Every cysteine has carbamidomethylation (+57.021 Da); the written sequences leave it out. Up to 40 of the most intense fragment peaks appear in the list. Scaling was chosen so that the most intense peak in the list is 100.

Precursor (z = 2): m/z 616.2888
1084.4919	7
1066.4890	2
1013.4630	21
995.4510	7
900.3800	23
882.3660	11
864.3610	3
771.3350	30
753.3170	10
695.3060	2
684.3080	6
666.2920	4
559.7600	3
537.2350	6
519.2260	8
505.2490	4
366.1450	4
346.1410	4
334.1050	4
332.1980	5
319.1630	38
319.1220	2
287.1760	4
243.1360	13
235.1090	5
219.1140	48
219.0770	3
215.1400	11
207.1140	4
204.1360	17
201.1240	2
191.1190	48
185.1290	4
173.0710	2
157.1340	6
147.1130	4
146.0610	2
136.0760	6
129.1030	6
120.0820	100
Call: FALESFW(diox)DGK (90%)
Modifications: dioxidation on W7
Elemental formula: C58H78N12O18
Calculated mass: 1230.5557 Da
Error: +6.0 ppm
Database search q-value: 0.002
Measured neutral mass: 1230.563 Da
Stretches of unproven order: none
Assigned peaks:
147.1130 y1
204.1360 y2
319.1630 y3
537.2350 y4
684.3080 y5
771.3350 y6
900.3800 y7
1013.4630 y8
1084.4919 y9
219.1140 b2
332.1980 b3
129.1030 y1-H2O
519.2260 y4-H2O
666.2920 y5-H2O
753.3170 y6-H2O
882.3660 y7-H2O
995.4510 y8-H2O
1066.4890 y9-H2O
191.1190 a2
157.1340 internal AL-CO
185.1290 internal AL
207.1140 internal SF-CO
215.1400 internal LE-CO
235.1090 internal SF
243.1360 internal LE
334.1050 internal W(diox)D
366.1450 internal FW(diox)
120.0820 Imm-F

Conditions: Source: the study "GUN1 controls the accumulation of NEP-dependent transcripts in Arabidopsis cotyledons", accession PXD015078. The analysed material came from Arabidopsis thaliana. Sample details: strain: Col-0; genotype: wild type; material: seedlings (cotyledons); treatment: lincomycin; time: 6 days after sowing; extract: soluble protein fraction. Cleaved with trypsin. Instrument: Q Exactive.